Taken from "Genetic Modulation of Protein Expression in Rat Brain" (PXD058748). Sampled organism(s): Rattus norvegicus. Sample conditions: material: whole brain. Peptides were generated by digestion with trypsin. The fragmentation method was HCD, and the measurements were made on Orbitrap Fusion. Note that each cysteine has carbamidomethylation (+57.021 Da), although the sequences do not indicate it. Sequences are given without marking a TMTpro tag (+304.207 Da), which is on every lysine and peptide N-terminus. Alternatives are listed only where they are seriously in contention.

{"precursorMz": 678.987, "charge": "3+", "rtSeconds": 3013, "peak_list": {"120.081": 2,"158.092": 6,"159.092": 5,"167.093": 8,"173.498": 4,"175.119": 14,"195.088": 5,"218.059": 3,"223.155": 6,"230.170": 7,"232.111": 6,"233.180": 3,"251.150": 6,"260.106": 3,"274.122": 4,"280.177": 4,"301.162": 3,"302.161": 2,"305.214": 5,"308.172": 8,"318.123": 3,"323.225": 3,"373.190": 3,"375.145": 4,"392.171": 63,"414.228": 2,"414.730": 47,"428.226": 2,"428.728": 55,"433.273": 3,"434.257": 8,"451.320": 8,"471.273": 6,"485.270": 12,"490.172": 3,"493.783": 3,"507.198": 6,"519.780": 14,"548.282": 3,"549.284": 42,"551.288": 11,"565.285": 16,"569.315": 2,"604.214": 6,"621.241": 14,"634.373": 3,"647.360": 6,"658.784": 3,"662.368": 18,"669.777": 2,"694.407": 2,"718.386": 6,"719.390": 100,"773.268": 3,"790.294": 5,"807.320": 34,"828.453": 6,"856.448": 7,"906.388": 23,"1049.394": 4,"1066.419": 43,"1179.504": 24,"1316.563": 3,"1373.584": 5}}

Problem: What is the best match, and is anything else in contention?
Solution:
1) EDLGHLCVWNDGCR (0.99)

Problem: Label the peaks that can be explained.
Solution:
ion	m/z
y1-NH3	158.092
Imm-W	159.092
int(GH-CO)	167.093
y1	175.119
int(GH)	195.088
int(GC)	218.059
int(HL-CO)	223.155
int(CV-CO)	232.111
int(HL)	251.150
int(CV)	260.106
int(LC)	274.122
cleaved tag	305.214
int(LGH)	308.172
y2-NH3	318.123
int(LCV)	373.190
y3-NH3	375.145
y3	392.171
b5²⁺	428.728
b1	434.257
b6²⁺	485.270
y4-NH3	490.172
y4	507.198
b2	549.284
b7²⁺	565.285
y5-NH3	604.214
y5	621.241
a3	634.373
y10²⁺	658.784
b3	662.368
b4	719.390
y6-NH3	790.294
y6	807.320
a5	828.453
b5	856.448
y7	906.388
y8-NH3	1049.394
y8	1066.419
y9	1179.504
y10	1316.563
y11	1373.584

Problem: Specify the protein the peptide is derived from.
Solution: Plexin-D1 (Plxnd1, D4AA77), residues 936 to 949; the same sequence is also encoded elsewhere (other genes: 1).

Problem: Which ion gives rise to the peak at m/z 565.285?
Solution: m/z 565.285: b7²⁺, the first 7 residues (EDLGHLC), charge 2+.

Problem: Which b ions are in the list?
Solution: b1, b2, b3, b4, b5, b6 and b7.